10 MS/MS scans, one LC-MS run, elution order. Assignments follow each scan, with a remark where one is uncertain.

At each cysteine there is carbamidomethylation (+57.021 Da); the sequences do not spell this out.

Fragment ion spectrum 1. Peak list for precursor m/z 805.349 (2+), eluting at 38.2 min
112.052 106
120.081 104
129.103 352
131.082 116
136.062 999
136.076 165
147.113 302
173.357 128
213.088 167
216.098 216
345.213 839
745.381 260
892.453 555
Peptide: ASQT[Phospho]SYFNANTPTK
P(correct): 0.45
Alternative assignments: ASQTS[Phospho]YFNANTPTK [0.25]; AS[Phospho]QTSYFNANTPTK [0.15]; anything else [0.15]
From protein: Transcriptional regulatory protein ResD (resD, P35163)
Location: 124-137
Organism: Bacillus subtilis
Annotated peaks, assuming the first: 147.113 [y1] | 345.213 [y3] | 745.381 [y7] | 892.453 [y8] | 129.103 [y1-H2O] | 131.082 [a2] | 216.098 [int(SQ)] | 120.081 [immonium F] | 136.076 [immonium Y]

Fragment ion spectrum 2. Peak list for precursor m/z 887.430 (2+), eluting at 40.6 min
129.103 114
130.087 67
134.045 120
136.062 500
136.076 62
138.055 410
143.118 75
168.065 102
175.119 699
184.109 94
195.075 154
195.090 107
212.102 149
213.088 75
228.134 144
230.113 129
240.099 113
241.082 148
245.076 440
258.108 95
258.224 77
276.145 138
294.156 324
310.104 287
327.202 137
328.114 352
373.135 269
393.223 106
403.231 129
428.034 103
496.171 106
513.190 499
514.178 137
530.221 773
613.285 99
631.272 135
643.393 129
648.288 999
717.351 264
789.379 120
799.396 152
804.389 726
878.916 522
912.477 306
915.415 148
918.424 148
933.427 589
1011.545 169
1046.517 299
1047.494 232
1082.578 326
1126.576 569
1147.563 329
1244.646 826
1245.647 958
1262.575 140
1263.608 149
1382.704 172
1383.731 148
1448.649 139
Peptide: REEDGIVLVDQNACR
P(correct): 0.90
Theoretical neutral mass: 1772.8475 Da
Explained intensity: 40%
From protein: Nitrate reductase beta chain (narH, P42176)
Location: 201-215
Organism: Bacillus subtilis
Order not shown by the fragments: R1-D4, G5-V7, Q11-C14
Annotated peaks: 175.119 [y1] | 648.288 [y5] | 1244.646 [y11] | 530.221 [b4] | 799.396 [b7] | 912.477 [b8] | 1011.545 [b9] | 1126.576 [b10] | 513.190 [b4-NH3] | 878.916 [p-NH3(2+)] | 1245.647 [y11 isotope]
Likely co-fragmented peptide: NPDDADTLESANEIDR, charge 2, m/z 887.89; its peaks: 212.102 [b2] | 403.231 [y3] | 717.351 [y6] | 804.389 [y7] | 933.427 [y8] | 1046.517 [y9] | 1147.563 [y10] | 1448.649 [y13]

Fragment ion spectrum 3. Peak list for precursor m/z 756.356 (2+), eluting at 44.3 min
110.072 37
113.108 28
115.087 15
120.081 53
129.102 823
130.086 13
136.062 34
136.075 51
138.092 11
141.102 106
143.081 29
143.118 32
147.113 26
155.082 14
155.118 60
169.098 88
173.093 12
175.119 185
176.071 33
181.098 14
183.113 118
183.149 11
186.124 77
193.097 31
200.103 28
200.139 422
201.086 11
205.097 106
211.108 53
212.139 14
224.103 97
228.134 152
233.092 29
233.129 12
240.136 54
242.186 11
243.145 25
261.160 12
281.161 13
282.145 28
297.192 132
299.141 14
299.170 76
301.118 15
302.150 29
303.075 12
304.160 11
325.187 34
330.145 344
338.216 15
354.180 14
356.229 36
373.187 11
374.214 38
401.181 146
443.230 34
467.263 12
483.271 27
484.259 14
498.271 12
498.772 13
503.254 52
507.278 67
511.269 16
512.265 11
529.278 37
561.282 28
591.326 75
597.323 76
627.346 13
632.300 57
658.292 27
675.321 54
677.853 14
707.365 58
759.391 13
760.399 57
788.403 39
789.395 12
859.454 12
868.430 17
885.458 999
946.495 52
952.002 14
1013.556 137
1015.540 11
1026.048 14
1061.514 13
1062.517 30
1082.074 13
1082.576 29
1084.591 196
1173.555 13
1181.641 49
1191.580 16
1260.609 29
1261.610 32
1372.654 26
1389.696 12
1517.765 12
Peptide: S[Phospho]YPAKPINWAER
P(correct): 0.99
Theoretical neutral mass: 1510.6970 Da
Explained intensity: 56%
From protein: Uncharacterized protein YpoC (ypoC, P39789)
Location: 117-128
Organism: Bacillus subtilis
Order not shown by the fragments: S1-Y2, W9-A10
Annotated peaks: 175.119 [y1] | 304.160 [y2] | 561.282 [y4] | 675.321 [y5] | 788.403 [y6] | 885.458 [y7] | 443.230 [y7(2+)] | 1013.556 [y8] | 507.278 [y8(2+)] | 1084.591 [y9] | 1181.641 [y10] | 591.326 [y10(2+)] | 658.292 [y5-NH3] | 868.430 [y7-NH3] | 498.271 [y8-H2O(2+)] | 498.772 [y8-NH3(2+)] | 233.092 [b2-H3PO4] | 330.145 [b3-H3PO4] | 401.181 [b4-H3PO4] | 529.278 [b5-H3PO4] | 303.075 [a2] | 707.365 [p-H3PO4(2+)] | 141.102 [int(PA-CO)] | 169.098 [int(PA)] | 173.093 [int(AE-CO)] | 200.139 [int(AK)] | 201.086 [int(AE)] | 228.134 [int(IN)] | 297.192 [int(PAK)] | 325.187 [int(PIN)] | 511.269 [int(PINW)] | 136.075 [immonium Y]

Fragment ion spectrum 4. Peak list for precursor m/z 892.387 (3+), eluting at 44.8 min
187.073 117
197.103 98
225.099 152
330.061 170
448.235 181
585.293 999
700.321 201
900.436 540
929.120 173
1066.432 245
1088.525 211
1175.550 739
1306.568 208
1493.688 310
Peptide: VFSHYDSM[Oxidation]TVGEMSSTTVDHCIR
P(correct): 0.85
Alternative assignments: anything else [0.15]
Theoretical neutral mass: 2674.1462 Da
Explained intensity: 80%
From protein: Trehalose-6-phosphate hydrolase (treA, P39795)
Location: 243-265
Organism: Bacillus subtilis
Order not shown by the fragments: V1-M13, S15-T16, T17-V18, C21-R23
Annotated peaks: 448.235 [y3] | 585.293 [y4] | 700.321 [y5] | 900.436 [y7] | 1088.525 [y9] | 1175.550 [y10] | 1066.432 [b9-H2O] | 187.073 [int(GE)] | 197.103 [int(SH-CO)] | 225.099 [int(SH)]

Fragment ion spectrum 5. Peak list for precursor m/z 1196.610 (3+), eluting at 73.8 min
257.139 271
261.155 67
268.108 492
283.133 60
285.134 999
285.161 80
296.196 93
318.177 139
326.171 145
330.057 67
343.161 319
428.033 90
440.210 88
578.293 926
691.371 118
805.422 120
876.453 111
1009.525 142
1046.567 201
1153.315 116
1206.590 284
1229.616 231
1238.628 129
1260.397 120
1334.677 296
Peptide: FHPEVNEEEVKALSIWMTLKCGIANLPYGGGK
P(correct): 0.90
Theoretical neutral mass: 3586.7952 Da
Explained intensity: 72%
From protein: Catabolic NAD-specific glutamate dehydrogenase RocG (rocG, P39633)
Location: 85-116
Organism: Bacillus subtilis
Order not shown by the fragments: F1-H2, P3-L19, G22-I23, P27-Y28, G30-K32
Annotated peaks: 261.155 [y3] | 318.177 [y4] | 578.293 [y6] | 691.371 [y7] | 805.422 [y8] | 876.453 [y9] | 1046.567 [y11] | 1206.590 [y12] | 1334.677 [y13] | 285.134 [b2] | 257.139 [a2] | 326.171 [int(PEV)] | 343.161 [int(EVN)] | 440.210 [int(PEVN)]

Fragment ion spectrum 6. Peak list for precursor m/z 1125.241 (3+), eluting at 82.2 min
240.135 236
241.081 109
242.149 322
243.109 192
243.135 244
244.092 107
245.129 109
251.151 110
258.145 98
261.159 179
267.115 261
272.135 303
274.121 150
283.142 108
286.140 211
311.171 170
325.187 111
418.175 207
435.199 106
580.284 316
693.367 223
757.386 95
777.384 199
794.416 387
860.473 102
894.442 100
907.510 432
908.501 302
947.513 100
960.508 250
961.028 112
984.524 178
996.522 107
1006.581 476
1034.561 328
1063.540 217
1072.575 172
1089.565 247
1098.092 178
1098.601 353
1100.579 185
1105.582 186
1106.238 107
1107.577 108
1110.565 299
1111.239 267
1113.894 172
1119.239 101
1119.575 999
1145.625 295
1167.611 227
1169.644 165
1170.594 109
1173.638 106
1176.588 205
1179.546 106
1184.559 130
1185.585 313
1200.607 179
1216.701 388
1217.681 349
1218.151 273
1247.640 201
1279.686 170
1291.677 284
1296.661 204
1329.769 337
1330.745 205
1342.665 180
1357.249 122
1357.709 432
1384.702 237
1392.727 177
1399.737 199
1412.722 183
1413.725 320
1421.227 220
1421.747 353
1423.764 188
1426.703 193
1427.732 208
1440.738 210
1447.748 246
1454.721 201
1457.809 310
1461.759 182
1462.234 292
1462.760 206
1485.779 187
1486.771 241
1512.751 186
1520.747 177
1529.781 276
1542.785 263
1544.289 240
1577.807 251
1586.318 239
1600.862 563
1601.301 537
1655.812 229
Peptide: WSNQGAMFTRQFSNMLQLARVITLGAYNR
P(correct): 0.90
Theoretical neutral mass: 3372.6972 Da
Explained intensity: 37%
From protein: Succinate dehydrogenase flavoprotein subunit (sdhA, P08065)
Location: 497-525
Organism: Bacillus subtilis
Order not shown by the fragments: W1-S2, N3-R10, Q11-R20, G25-A26, Y27-R29
Annotated peaks: 580.284 [y5] | 693.367 [y6] | 794.416 [y7] | 907.510 [y8] | 1006.581 [y9] | 1098.092 [y19(2+)] | 274.121 [b2] | 1179.546 [b10] | 1184.559 [b20(2+)] | 1461.759 [b26(2+)] | 272.135 [y2-NH3] | 435.199 [y3-NH3] | 777.384 [y7-NH3] | 1145.625 [y10-NH3] | 1216.701 [y11-NH3] | 1329.769 [y12-NH3] | 1457.809 [y13-NH3] | 908.501 [y16-NH3(2+)] | 1089.565 [y19-NH3(2+)] | 1167.611 [y20-NH3(2+)] | 1217.681 [y21-H2O(2+)] | 1218.151 [y21-NH3(2+)] | 1291.677 [y22-NH3(2+)] | 1392.727 [y24-NH3(2+)] | 1421.227 [y25-NH3(2+)] | 1119.239 [p-H2O(3+)] | 1119.575 [p-NH3(3+)] | 242.149 [int(LGA)] | 1098.601 [y19(2+) isotope]

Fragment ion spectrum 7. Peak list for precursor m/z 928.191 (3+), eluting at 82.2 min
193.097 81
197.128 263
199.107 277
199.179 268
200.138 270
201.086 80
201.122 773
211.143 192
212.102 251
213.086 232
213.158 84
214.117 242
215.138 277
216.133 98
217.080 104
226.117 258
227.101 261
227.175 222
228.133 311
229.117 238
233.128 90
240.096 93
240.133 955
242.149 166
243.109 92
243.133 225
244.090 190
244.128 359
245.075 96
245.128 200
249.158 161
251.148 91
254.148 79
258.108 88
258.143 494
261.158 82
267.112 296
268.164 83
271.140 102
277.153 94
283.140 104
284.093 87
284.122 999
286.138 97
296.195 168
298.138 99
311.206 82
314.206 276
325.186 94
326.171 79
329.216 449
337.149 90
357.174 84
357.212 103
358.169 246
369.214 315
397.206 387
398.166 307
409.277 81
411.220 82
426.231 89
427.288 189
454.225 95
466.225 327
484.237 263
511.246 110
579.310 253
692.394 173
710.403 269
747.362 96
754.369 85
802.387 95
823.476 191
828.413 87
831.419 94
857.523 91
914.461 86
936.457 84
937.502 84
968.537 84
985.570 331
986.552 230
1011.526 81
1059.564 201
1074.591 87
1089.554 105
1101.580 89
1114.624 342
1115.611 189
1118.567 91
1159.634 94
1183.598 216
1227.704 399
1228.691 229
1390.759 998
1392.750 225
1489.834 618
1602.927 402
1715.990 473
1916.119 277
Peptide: ISGVNPADISILLVYLEQGRIAKIAE
P(correct): 0.90
Theoretical neutral mass: 2781.5640 Da
Explained intensity: 50%
From protein: tRNA uridine 5-carboxymethylaminomethyl modification enzyme MnmG (mnmG, P25812)
Location: 603-628
Organism: Bacillus subtilis
Order not shown by the fragments: I1-S2, N5-D8, S10-I11, G19-E26
Annotated peaks: 857.523 [y8] | 985.570 [y9] | 1114.624 [y10] | 1227.704 [y11] | 1390.759 [y12] | 1489.834 [y13] | 1602.927 [y14] | 1715.990 [y15] | 1916.119 [y17] | 201.122 [b2] | 258.143 [b3] | 357.212 [b4] | 754.369 [b8] | 201.086 [y2-H2O] | 968.537 [y9-NH3] | 240.133 [b3-H2O] | 454.225 [b5-NH3] | 329.216 [a4] | 226.117 [int(SGV-H2O)] | 244.128 [int(SGV)] | 271.140 [int(GVN)] | 283.140 [int(NPA)] | 284.122 [int(PAD)] | 296.195 [int(ISI-H2O)] | 314.206 [int(ISI)] | 358.169 [int(SGVN)] | 397.206 [int(PADI)] | 398.166 [int(NPAD)] | 427.288 [int(ISIL)] | 484.237 [int(PADIS)]

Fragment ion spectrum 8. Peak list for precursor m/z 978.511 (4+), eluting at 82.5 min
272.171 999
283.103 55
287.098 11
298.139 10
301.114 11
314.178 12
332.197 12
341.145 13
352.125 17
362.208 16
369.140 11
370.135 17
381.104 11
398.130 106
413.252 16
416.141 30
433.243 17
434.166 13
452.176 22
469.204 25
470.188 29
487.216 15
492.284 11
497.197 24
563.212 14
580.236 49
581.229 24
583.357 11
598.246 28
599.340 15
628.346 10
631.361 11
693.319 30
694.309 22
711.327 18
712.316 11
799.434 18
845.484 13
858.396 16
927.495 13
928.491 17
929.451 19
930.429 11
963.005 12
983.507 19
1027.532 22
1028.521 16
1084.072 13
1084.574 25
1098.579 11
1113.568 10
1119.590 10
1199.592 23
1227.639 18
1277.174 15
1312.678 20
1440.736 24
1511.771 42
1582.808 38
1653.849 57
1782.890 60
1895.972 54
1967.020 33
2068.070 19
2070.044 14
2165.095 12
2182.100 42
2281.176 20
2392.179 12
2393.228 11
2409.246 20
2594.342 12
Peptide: EGNDVTLFAVGKQVNTALEAAAQLSERGIEAEVLDPR
P(correct): 0.90
Theoretical neutral mass: 3910.0072 Da
Explained intensity: 62%
From protein: Acetoin:2,6-dichlorophenolindophenol oxidoreductase subunit beta (acoB, O34591)
Location: 213-249
Organism: Bacillus subtilis
Order not shown by the fragments: E1-N3, V5-T16, A21-R27, G28-E30, A31-D35, P36-R37
Annotated peaks: 272.171 [y2] | 799.434 [y7] | 1098.579 [y10] | 927.495 [y17(2+)] | 963.005 [y18(2+)] | 1027.532 [y19(2+)] | 1084.072 [y20(2+)] | 1119.590 [y21(2+)] | 301.114 [b3] | 416.141 [b4] | 283.103 [b3-H2O] | 398.130 [b4-H2O] | 497.197 [b5-H2O] | 598.246 [b6-H2O] | 711.327 [b7-H2O] | 712.316 [b7-NH3] | 858.396 [b8-H2O] | 930.429 [b9-NH3] | 1440.736 [b14-H2O] | 2182.100 [b22-H2O] | 287.098 [int(GND)] | 332.197 [int(LFA)] | 362.208 [int(TLF)] | 413.252 [int(VGKQ)] | 433.243 [int(TLFA)] | 1084.574 [y20(2+) isotope]

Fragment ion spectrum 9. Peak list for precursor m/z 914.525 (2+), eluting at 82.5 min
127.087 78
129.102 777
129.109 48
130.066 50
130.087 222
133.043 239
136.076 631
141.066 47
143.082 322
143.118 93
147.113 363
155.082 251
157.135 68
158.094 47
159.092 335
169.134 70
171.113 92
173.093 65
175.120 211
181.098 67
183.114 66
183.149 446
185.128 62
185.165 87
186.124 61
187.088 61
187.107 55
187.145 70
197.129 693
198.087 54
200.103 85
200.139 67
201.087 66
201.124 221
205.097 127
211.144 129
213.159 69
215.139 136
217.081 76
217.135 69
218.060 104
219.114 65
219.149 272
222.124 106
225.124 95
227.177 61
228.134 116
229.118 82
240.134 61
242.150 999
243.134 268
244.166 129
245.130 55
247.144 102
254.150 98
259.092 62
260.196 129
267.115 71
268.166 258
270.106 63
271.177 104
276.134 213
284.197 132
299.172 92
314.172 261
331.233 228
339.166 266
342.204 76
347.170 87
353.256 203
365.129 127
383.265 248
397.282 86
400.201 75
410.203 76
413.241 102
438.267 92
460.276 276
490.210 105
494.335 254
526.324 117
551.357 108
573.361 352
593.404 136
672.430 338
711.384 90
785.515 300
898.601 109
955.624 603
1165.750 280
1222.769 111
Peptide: AAVFGCGPIGLLVIEALK
P(correct): 0.99
Theoretical neutral mass: 1827.0328 Da
Explained intensity: 47%
From protein: (R,R)-butanediol dehydrogenase (bdhA, O34788)
Location: 172-189
Organism: Bacillus subtilis
Order not shown by the fragments: F4-C6, P8-I9
Annotated peaks: 147.113 [y1] | 260.196 [y2] | 331.233 [y3] | 460.276 [y4] | 573.361 [y5] | 672.430 [y6] | 785.515 [y7] | 898.601 [y8] | 955.624 [y9] | 1165.750 [y11] | 1222.769 [y12] | 143.082 [b2] | 242.150 [b3] | 129.102 [y1-H2O] | 130.087 [y1-NH3] | 268.166 [int(GPI)] | 284.197 [int(IGL)] | 314.172 [int(IEA)] | 342.204 [int(VIE)] | 365.129 [int(FGC)] | 383.265 [int(GLLV)] | 397.282 [int(IGLL)] | 413.241 [int(VIEA)] | 494.335 [int(PIGLL)] | 593.404 [int(PIGLLV)] | 133.043 [immonium C(cam)]

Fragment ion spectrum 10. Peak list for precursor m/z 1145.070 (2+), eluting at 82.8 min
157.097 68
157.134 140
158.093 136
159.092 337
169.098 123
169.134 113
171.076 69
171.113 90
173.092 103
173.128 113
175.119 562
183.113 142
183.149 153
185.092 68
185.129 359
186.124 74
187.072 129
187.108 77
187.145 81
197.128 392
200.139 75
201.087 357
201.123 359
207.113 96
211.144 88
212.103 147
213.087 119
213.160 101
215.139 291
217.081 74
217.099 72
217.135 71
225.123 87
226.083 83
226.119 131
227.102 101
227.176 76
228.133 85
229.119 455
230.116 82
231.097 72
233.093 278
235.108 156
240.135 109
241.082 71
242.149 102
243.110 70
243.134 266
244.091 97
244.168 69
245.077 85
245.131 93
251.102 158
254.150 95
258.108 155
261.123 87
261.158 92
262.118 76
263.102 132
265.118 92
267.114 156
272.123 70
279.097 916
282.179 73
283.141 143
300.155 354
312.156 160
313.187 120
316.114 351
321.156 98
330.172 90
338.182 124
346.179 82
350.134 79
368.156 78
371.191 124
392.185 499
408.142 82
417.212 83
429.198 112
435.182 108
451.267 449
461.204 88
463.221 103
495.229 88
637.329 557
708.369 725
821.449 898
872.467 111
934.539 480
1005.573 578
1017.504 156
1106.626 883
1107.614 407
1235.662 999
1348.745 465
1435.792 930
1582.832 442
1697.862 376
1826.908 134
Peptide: YDLAEDFSIETAIIAGELYR
P(correct): 0.99
Theoretical neutral mass: 2288.1212 Da
Explained intensity: 72%
From protein: General stress protein 16U (yceD, P80875)
Location: 144-163
Organism: Bacillus subtilis
Order not shown by the fragments: Y1-D2, G16-E17
Annotated peaks: 175.119 [y1] | 338.182 [y2] | 451.267 [y3] | 637.329 [y5] | 708.369 [y6] | 821.449 [y7] | 934.539 [y8] | 1005.573 [y9] | 1106.626 [y10] | 1235.662 [y11] | 1348.745 [y12] | 1435.792 [y13] | 1582.832 [y14] | 1697.862 [y15] | 1826.908 [y16] | 279.097 [b2] | 392.185 [b3] | 463.221 [b4] | 158.093 [y1-NH3] | 321.156 [y2-NH3] | 251.102 [a2] | 157.134 [int(LA-CO)] | 173.092 [int(TA)] | 173.128 [int(SI-CO)] | 183.113 [int(SI-H2O)] | 185.129 [int(LA)] | 187.072 [int(GE)] | 201.087 [int(AE)] | 201.123 [int(SI)] | 207.113 [int(FS-CO)] | 213.087 [int(ET-H2O)] | 215.139 [int(IE-CO)] | 217.081 [int(ED-CO)] | 217.099 [int(FS-H2O)] | 225.123 [int(IE-H2O)] | 227.176 [int(II)] | 229.119 [int(DL)] | 231.097 [int(ET)] | 235.108 [int(FS)] | 242.149 [int(IAG)] | 243.134 [int(IE)] | 245.077 [int(ED)] | 258.108 [int(AGE)] | 263.102 [int(DF)] | 300.155 [int(DLA)] | 316.114 [int(AED)] | 350.134 [int(DFS)] | 371.191 [int(IAGE)] | 429.198 [int(DLAE)]

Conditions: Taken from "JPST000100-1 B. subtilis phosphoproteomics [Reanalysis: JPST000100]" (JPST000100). The sample was prepared from Bacillus subtilis. Bacterial protein digestion, phosphopeptide enrichment, LC-MS/MS on a TripleTOF 5600. Sample conditions: extract: phosphopeptide enrichment. The proteins had been digested by trypsin. Acquisition was done on TripleTOF 5600.